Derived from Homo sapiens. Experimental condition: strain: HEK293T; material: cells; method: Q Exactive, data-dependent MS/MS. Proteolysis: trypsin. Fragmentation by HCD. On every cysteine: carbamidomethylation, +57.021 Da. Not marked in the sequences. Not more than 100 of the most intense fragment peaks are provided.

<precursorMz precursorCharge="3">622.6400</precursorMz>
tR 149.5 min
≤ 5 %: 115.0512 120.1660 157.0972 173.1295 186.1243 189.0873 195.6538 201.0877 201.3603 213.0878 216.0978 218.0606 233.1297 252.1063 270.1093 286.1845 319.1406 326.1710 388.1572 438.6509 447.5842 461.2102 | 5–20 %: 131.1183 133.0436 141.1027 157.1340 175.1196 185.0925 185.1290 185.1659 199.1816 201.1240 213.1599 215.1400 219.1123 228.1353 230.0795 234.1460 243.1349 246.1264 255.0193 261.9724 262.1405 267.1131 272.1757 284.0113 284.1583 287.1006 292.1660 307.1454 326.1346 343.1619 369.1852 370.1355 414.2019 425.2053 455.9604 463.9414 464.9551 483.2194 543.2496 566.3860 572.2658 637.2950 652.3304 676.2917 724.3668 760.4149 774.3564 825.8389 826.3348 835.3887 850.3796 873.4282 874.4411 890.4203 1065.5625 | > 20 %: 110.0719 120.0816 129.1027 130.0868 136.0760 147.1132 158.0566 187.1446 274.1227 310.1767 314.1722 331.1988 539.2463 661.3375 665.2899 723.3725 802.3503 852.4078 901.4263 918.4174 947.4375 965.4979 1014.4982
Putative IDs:
- SERYEHVLEALNDYK: 0.99
Modifications: none; Cleavages seen: 10 of 14; Organism: Homo sapiens; Residues whose order the peaks leave open: S1-E5
Identified fragments: b6 (802.3503); y2 (310.1767); y8 (965.4979); y1 (147.1132); y1-H2O (129.1027); y7 (852.4078); immonium H (110.0719); immonium Y (136.0760); b5 (665.2899); y6 (723.3725); y1-NH3 (130.0868); b7 (901.4263); y4 (539.2463); internal LEA (314.1722); b8 (1014.4982); y3 (425.2053); internal VL-CO (185.1659); internal LN (228.1353); y5 (652.3304); internal ALND (414.2019); internal LE-CO (215.1400); internal LE (243.1349); a6 (774.3564); y7-NH3 (835.3887); internal AL-CO (157.1340); internal ND (230.0795); a5 (637.2950); internal LND (343.1619); a7 (873.4282); internal VL (213.1599); y2-H2O (292.1660); internal AL (185.1290); a2 (189.0873); internal EA (201.0877)